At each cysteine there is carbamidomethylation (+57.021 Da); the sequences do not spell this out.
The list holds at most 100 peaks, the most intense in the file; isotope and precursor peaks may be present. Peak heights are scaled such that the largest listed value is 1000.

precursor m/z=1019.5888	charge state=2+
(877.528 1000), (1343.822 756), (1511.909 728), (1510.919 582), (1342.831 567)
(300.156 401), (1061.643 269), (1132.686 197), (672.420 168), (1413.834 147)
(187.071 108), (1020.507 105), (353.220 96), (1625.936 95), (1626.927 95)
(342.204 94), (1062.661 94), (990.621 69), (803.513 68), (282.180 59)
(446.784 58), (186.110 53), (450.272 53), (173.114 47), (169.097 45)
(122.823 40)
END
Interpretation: DALLDPAPLAALPLLHELR
Match confidence: 99%
Lower-ranked matches: n/a
Monoisotopic mass: 2037.1623 Da; Error: +0.4 ppm; Share of listed intensity explained: 65%; Backbone bonds with an ion: 10 of 18; Source protein: Uncharacterized protein LOC113493908 (LOC113493908, A0A7E5VHR1)
Peak annotations: 877.528 [y7], 990.621 [y8 +L], 1061.643 [y9 +A], 1132.686 [y10 +A], 1342.831 [y12 +PL], 1413.834 [y13 +A], 1510.919 [y14 +P], 1625.936 [y15 +D], 187.071 [b2 +DA], 300.156 [b3 +L], 169.097 [internal PA], 282.180 [internal APL], 342.204 [internal LLD], 353.220 [internal APLA], 450.272 [internal PAPLA], 1626.927 [y15 13C]

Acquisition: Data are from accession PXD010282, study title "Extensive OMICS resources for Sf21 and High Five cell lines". Species listed for the study: Spodoptera frugiperda and Trichoplusia ni. Sample details: strain: High Five; material: cells; extract: tryptic peptides, high pH reversed-phase prefractionated; method: MaxQuant Andromeda peak list, HCD FTMS. Cleaved with trypsin. Fragment peaks have been charge-reduced to 1+ wherever their charge could be determined.